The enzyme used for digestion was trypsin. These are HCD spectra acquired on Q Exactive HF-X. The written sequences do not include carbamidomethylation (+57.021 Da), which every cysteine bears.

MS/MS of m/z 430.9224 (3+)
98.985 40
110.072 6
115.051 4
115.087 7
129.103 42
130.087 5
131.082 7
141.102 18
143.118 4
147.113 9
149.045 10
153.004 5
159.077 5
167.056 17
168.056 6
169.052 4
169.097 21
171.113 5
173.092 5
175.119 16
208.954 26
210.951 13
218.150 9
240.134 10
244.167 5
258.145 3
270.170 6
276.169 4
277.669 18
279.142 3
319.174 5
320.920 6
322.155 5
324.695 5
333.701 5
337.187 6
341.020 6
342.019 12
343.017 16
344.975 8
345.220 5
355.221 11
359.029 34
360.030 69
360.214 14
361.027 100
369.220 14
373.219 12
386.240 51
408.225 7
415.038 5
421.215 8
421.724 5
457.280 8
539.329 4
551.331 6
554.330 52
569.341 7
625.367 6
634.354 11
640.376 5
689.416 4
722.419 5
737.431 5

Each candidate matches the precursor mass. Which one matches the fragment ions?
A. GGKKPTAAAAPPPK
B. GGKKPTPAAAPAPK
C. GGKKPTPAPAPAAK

C, GGKKPTPAPAPAAK. b and y ions matched to peaks: 7 for A, 11 for B and 13 for C.

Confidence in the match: almost certain, 99%
Peak annotations:
m/z 115.051: b2
m/z 129.103: y1-H2O
m/z 130.087: y1-NH3
m/z 147.113: y1
m/z 218.150: y2
m/z 240.134: internal-APA
m/z 276.169: b6-H2O 2+
m/z 277.669: y6 2+
m/z 324.695: b7-H2O 2+
m/z 333.701: b7 2+
m/z 337.187: internal-PAPA
m/z 360.214: b8-H2O 2+
m/z 369.220: b8 2+
m/z 386.240: y4
m/z 408.225: internal-PAPAA
m/z 457.280: y5
m/z 551.331: b6-H2O
m/z 554.330: y6
m/z 569.341: b6
m/z 625.367: y7
m/z 722.419: y8
m/z 737.431: b8